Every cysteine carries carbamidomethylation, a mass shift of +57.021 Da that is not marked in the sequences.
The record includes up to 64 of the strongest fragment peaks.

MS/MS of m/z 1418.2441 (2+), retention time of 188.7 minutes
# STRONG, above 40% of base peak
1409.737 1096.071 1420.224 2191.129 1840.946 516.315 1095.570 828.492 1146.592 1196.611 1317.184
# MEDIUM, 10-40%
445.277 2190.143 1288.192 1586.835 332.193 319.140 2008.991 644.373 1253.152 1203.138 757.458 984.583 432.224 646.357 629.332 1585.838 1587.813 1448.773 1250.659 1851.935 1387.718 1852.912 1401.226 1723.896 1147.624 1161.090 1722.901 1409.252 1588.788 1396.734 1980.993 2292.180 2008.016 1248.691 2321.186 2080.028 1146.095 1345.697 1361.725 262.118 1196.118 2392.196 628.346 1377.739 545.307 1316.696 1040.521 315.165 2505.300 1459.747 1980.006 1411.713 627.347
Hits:
  NFGLLTPIEQHHAETYGVALQALQGK (99%)
Formula: C128H199N35O38
Error: +0.7 ppm
Explained intensity: 63%
Backbone bonds with an ion: 19 of 25
Residues the ladder does not order: N1-F2, P7-I8, E9-Q10, T15-Y16, G17-V18, G25-K26
Explained peaks:
332.193	y3+ +QGK
445.277	y4+ +L
516.315	y5+ +A
644.373	y6+ +Q
757.458	y7+ +L
828.492	y8+ +A
984.583	y10+ +GV
1248.691	y12+ +TY
1377.739	y13+ +E
1448.773	y14+ +A
1585.838	y15+ +H
1722.901	y16+ +H
1980.006	y18+ +EQ
2190.143	y20+ +PI
1095.570	y20++
1146.095	y21++ +T
262.118	b2+ +NF
319.140	b3+ +G
432.224	b4+ +L
545.307	b5+ +L
646.357	b6+ +T
1250.659	b11+
1387.718	b12+ +H
1587.813	b14+ +AE
1851.935	b16+ +TY
2008.016	b18+ +GV
1196.118	b22++
1316.696	b24++ +LQ
315.165	y3-NH3+
627.347	y6-NH3+
628.346	b6-H2O+
629.332	b6-NH3+
1409.252	precursor-H2O++
1409.737	precursor-NH3++
1096.071	y20++ isotope
1586.835	y15+ isotope
1723.896	y16+ isotope
1980.993	y18+ isotope
2191.129	y20+ isotope

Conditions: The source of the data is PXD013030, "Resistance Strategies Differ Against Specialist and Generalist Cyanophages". Sample details: organism: Synechococcus; treatment: cyanophage infection. The digestion used trypsin. Instrument: Q Exactive (fragmentation by HCD).